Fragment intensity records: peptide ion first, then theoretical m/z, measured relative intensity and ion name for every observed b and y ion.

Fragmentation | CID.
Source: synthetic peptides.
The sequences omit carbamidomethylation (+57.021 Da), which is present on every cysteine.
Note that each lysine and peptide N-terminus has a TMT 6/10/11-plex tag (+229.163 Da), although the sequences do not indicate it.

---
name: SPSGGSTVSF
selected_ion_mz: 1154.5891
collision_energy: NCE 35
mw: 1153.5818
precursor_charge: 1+
msms:
  453.23: 200  # y4
  501.29: 700  # b3
  540.27: 300  # y5
  558.31: 1100  # b4
  615.33: 1100  # b5
  702.36: 2200  # b6
  741.34: 400  # y8
  803.41: 6201  # b7
  838.39: 5698  # y9
  902.48: 10000  # b8
  989.51: 6201  # b9

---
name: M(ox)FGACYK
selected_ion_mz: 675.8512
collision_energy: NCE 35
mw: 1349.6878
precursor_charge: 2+
msms:
  376.28: 3101  # y1
  377.21: 3899  # b1
  487.75: 200  # y6^2
  524.27: 2000  # b2
  539.34: 2300  # y2
  581.30: 800  # b3
  652.33: 1600  # b4
  699.37: 4099  # y3
  770.41: 2000  # y4
  812.36: 1300  # b5
  827.43: 6401  # y5
  974.50: 10000  # y6
  975.43: 6001  # b6

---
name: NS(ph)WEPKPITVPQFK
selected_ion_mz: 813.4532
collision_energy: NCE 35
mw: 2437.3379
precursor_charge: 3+
msms:
  344.21: 500  # b1
  374.73: 500  # y4^2
  376.28: 2000  # y1
  424.27: 200  # y5^2
  474.79: 300  # y6^2
  511.21: 400  # b2
  523.34: 800  # y2
  531.33: 200  # y7^2
  579.86: 200  # y8^2
  640.83: 2100  # b6^2
  651.40: 200  # y3
  689.35: 300  # b7^2
  697.29: 1500  # b3
  745.89: 1100  # b8^2
  748.46: 10000  # y4
  758.49: 600  # y9^2
  796.42: 1000  # b9^2
  807.01: 300  # y10^2
  826.33: 1899  # b4
  845.95: 2000  # b10^2
  847.52: 1400  # y5
  871.53: 1100  # y11^2
  948.57: 1400  # y6
  958.51: 300  # b12^2
  964.57: 4500  # y12^2
  1032.04: 200  # b13^2
  1048.07: 200  # y13^2
  1061.66: 100  # y7
  1158.71: 3601  # y8
  1280.64: 200  # b6

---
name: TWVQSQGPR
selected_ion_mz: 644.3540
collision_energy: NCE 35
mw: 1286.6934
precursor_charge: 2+
msms:
  229.13: 200  # y4^2
  272.17: 300  # y2
  272.65: 100  # y5^2
  329.19: 700  # y3
  331.22: 2900  # b1
  457.25: 800  # y4
  517.30: 3899  # b2
  544.28: 2200  # y5
  616.37: 5000  # b3
  672.34: 3899  # y6
  744.42: 5801  # b4
  771.41: 5801  # y7
  831.46: 2300  # b5
  957.49: 10000  # y8
  959.51: 3799  # b6
  1016.54: 3401  # b7
  1113.59: 900  # b8

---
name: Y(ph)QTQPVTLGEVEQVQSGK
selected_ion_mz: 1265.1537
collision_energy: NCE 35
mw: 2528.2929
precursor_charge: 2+
msms:
  376.28: 700  # y1
  433.30: 700  # y2
  473.20: 800  # b1
  520.33: 1700  # y3
  601.26: 1200  # b2
  616.84: 100  # y9^2
  648.39: 2100  # y4
  701.89: 300  # y11^2
  702.31: 700  # b3
  747.46: 1500  # y5
  752.41: 200  # y12^2
  801.95: 900  # y13^2
  830.36: 7100  # b4
  850.48: 100  # y14^2
  875.51: 2500  # y6
  914.50: 200  # y15^2
  927.42: 500  # b5
  965.03: 200  # y16^2
  1004.56: 3401  # y7
  1026.49: 4399  # b6
  1029.06: 600  # y17^2
  1103.63: 2600  # y8
  1127.53: 400  # b7
  1232.67: 5698  # y9
  1240.62: 1700  # b8
  1289.69: 6699  # y10
  1297.64: 600  # b9
  1402.77: 2400  # y11
  1426.68: 1801  # b10
  1503.82: 4800  # y12
  1525.75: 1700  # b11
  1602.89: 600  # y13
  1654.79: 2000  # b12
  1699.94: 10000  # y14
  1782.85: 1000  # b13
  1828.00: 700  # y15
  1881.92: 1500  # b14
  1929.05: 600  # y16